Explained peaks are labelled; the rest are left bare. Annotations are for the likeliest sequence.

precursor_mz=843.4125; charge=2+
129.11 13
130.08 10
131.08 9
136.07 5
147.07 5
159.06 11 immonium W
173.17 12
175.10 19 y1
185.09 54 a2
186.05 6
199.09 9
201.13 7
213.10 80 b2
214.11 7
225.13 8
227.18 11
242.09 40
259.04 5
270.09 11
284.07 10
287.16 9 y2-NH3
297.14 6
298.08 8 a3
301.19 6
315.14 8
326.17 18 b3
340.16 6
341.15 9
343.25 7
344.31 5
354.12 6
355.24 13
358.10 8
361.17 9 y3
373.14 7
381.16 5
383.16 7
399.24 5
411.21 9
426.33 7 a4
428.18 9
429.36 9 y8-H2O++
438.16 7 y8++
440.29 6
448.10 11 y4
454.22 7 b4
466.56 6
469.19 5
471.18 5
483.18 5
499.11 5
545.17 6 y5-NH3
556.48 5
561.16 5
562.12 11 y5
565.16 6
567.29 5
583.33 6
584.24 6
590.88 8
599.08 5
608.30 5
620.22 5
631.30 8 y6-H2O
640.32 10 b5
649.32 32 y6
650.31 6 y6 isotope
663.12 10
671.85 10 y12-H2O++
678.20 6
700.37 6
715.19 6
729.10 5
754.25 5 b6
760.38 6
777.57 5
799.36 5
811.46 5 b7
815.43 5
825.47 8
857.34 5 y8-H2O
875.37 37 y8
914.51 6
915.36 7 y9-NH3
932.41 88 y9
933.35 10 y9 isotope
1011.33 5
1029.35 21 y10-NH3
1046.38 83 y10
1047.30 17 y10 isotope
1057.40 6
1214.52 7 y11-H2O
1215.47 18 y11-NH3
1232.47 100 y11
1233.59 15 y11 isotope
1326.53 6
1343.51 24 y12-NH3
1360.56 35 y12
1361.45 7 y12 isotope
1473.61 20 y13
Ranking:
  VIIQWNGPESNSGER | 99%
PTMs: none | Error: -3.8 ppm | Backbone bonds with an ion: 11 of 14 | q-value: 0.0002 | From protein: Advillin (AVIL, O75366) | Protein positions: 170-184 | Taxon: Homo sapiens | Observed mass: 1684.810 Da

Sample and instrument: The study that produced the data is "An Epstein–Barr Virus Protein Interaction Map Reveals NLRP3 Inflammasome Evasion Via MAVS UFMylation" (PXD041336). Sample organism: Homo sapiens. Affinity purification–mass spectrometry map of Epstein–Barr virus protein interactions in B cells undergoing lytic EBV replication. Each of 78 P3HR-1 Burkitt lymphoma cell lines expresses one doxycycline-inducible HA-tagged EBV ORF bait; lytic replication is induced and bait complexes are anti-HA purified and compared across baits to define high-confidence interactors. Experimental condition: strain: P3HR-1 ZHT/RHT (Burkitt lymphoma B cell line, type II EBV); material: cells; genotype: doxycycline-inducible HA-tagged EBV ORF; treatment: lytic induction (4-hydroxytamoxifen 400 nM and sodium butyrate 500 µM) plus doxycycline 5 µg/ml bait induction; time: 24 h lytic induction, 15 h doxycycline; medium: RPMI-1640 with 10% FBS; extract: anti-HA affinity purification, HA peptide elution. The digestion used trypsin. Instrument: Orbitrap Fusion Lumos; fragmentation: HCD. Fragment tolerance: 0.5 m/z.